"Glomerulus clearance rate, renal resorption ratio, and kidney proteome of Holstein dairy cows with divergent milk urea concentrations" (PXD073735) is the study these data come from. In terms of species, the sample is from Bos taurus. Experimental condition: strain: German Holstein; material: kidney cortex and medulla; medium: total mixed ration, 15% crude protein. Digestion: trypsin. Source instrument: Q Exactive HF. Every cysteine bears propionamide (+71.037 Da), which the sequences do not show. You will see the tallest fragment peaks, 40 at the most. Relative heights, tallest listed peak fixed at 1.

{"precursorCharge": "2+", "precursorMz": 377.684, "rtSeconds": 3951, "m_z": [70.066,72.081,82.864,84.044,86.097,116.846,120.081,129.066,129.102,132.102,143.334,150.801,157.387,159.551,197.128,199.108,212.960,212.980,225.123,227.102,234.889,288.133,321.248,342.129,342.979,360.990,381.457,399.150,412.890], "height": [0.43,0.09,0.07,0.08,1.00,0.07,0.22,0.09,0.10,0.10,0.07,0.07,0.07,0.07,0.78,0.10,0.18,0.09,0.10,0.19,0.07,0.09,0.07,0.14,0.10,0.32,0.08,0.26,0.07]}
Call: [Gln->pyro-Glu]-QIPEDGL, likely
Observed mass: 753.353 Da
Peak labels:
- immonium P, 70.07
- a1, 84.04
- immonium L/I, 86.10
- y1, 132.10
- a2, 197.13
- internal PE-CO, 199.11
- b2, 225.12
- internal PE, 227.10
- internal PED, 342.13
- internal PEDG, 399.15